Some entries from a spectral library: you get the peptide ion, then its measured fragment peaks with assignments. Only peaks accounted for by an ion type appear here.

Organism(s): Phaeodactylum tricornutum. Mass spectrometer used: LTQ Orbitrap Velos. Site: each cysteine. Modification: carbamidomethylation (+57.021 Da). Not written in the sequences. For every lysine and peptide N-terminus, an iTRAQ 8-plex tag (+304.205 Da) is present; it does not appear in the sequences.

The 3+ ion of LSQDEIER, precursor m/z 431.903
productMz:102.055 intensity:0.10 ann:immonium E
productMz:158.092 intensity:0.14 ann:y1-NH3
productMz:175.118 intensity:0.86 ann:y1
productMz:216.097 intensity:0.12 ann:int(SQ)
productMz:243.133 intensity:0.07 ann:int(EI)
productMz:245.076 intensity:0.12 ann:int(DE)
productMz:287.133 intensity:0.12 ann:y2-NH3
productMz:304.160 intensity:0.37 ann:y2
productMz:305.208 intensity:0.39 ann:whole tag
productMz:331.125 intensity:0.07 ann:int(SQD)
productMz:386.184 intensity:0.11 ann:y6-H2O 2+
productMz:390.297 intensity:0.14 ann:a1
productMz:417.244 intensity:0.53 ann:y3
productMz:418.291 intensity:0.91 ann:b1
productMz:487.313 intensity:0.40 ann:b2-H2O
productMz:505.324 intensity:0.15 ann:b2
productMz:528.276 intensity:0.22 ann:y4-H2O
productMz:546.287 intensity:0.59 ann:y4
productMz:661.312 intensity:1.00 ann:y5
productMz:772.345 intensity:0.49 ann:y6-NH3
productMz:789.366 intensity:0.18 ann:y6
productMz:876.403 intensity:0.25 ann:y7
Estimated probability: 0.99

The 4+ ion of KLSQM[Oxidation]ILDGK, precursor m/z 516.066
productMz:369.256 intensity:0.24 ann:b1 2+
productMz:425.800 intensity:0.22 ann:b2 2+
productMz:451.314 intensity:0.26 ann:y1
productMz:460.310 intensity:0.09 ann:b3-H2O 2+
productMz:469.315 intensity:0.13 ann:b3 2+
productMz:508.337 intensity:0.37 ann:y2
productMz:524.340 intensity:0.18 ann:b4-H2O 2+
productMz:533.345 intensity:0.77 ann:b4 2+
productMz:598.349 intensity:0.07 ann:b5-NH3 2+
productMz:606.863 intensity:1.00 ann:b5 2+
productMz:623.365 intensity:0.61 ann:y3
productMz:663.404 intensity:0.20 ann:b6 2+
productMz:736.448 intensity:0.22 ann:y4
Estimated probability: 0.99

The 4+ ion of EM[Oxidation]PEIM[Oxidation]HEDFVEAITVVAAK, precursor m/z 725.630
productMz:102.055 intensity:0.06 ann:immonium E
productMz:201.124 intensity:0.09 ann:int(TV)
productMz:434.250 intensity:0.06 ann:b1
productMz:451.315 intensity:0.41 ann:y1
productMz:522.352 intensity:0.70 ann:y2
productMz:581.289 intensity:0.07 ann:b2
productMz:593.390 intensity:0.66 ann:y3
productMz:667.306 intensity:0.12 ann:b8 2+
productMz:692.458 intensity:0.53 ann:y4
productMz:791.528 intensity:0.09 ann:y5
productMz:798.354 intensity:0.69 ann:b10 2+
productMz:847.888 intensity:0.59 ann:b11 2+
productMz:892.571 intensity:0.09 ann:y6
productMz:912.410 intensity:0.96 ann:b12 2+
productMz:947.929 intensity:1.00 ann:b13 2+
productMz:1004.469 intensity:0.12 ann:b14 2+
productMz:1045.988 intensity:0.55 ann:b15-H2O 2+
productMz:1054.997 intensity:0.06 ann:b15 2+
Estimated probability: 0.85
Alternatives: EM[Oxidation]P[Oxidation]EIMHEDFVEAITVVAAK (0.15)

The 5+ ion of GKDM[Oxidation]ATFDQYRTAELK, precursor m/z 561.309
productMz:136.076 intensity:0.14 ann:immonium Y
productMz:397.765 intensity:0.15 ann:b2 2+
productMz:451.315 intensity:1.00 ann:y1
productMz:455.281 intensity:0.94 ann:b3 2+
productMz:528.799 intensity:0.56 ann:b4 2+
productMz:564.318 intensity:0.37 ann:b5 2+
productMz:564.401 intensity:0.16 ann:y2
productMz:592.851 intensity:0.20 ann:y7 2+
productMz:605.836 intensity:0.23 ann:b6-H2O 2+
productMz:614.840 intensity:0.16 ann:b6 2+
productMz:648.370 intensity:0.13 ann:y8-NH3 2+
productMz:656.880 intensity:0.38 ann:y8 2+
productMz:714.393 intensity:0.84 ann:y9 2+
productMz:747.046 intensity:0.73 ann:b14 3+
productMz:787.927 intensity:0.86 ann:y10 2+
productMz:838.451 intensity:0.36 ann:y11 2+
Estimated probability: 0.99

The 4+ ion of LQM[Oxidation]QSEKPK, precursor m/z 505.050
productMz:101.071 intensity:0.16 ann:immonium Q
productMz:274.689 intensity:0.36 ann:y2 2+
productMz:276.101 intensity:0.11 ann:int(QM[Oxidation])
productMz:305.214 intensity:0.23 ann:whole tag
productMz:418.295 intensity:0.64 ann:b1
productMz:451.316 intensity:0.27 ann:y1
productMz:490.838 intensity:0.23 ann:y3 2+
productMz:546.353 intensity:0.59 ann:b2
productMz:548.369 intensity:1.00 ann:y2
productMz:555.358 intensity:0.22 ann:y4 2+
productMz:598.874 intensity:0.46 ann:y5 2+
productMz:649.381 intensity:0.10 ann:int(SEK)
productMz:654.390 intensity:0.19 ann:y6-NH3 2+
productMz:662.904 intensity:0.21 ann:y6 2+
productMz:693.389 intensity:0.15 ann:b3
productMz:735.411 intensity:0.12 ann:b7 2+
productMz:736.422 intensity:0.15 ann:y7 2+
productMz:736.920 intensity:0.15 ann:y7 2+ isotope
Estimated probability: 0.99